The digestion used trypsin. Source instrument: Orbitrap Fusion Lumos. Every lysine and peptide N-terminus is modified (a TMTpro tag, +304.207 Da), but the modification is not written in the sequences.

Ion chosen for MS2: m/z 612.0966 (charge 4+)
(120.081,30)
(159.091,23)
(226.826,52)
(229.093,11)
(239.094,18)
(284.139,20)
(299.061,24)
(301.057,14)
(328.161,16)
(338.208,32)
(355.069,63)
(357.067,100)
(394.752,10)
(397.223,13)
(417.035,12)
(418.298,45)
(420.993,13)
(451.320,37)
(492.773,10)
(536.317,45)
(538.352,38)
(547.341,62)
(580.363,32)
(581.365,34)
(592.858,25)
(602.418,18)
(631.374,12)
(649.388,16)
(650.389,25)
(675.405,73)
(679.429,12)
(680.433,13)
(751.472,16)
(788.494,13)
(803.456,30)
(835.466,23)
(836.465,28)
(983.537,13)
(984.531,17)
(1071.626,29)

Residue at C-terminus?
Residue: lysine (K).

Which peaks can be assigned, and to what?
451.32 y1; 538.35 y2; 338.21 y3 2+; 788.49 y4; 394.75 y4 2+; 1071.63 y6; 536.32 y6 2+; 592.86 y7 2+; 418.30 b1; 547.34 b2; 675.41 b3; 803.46 b4; 229.09 int(NN); 284.14 int(PW); 328.16 int(NNV); 397.22 int(LPW); 159.09 W immonium

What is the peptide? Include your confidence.
LEQQMNNVLPWLHSK
Estimated probability: 0.99

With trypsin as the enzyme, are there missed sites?
Zero.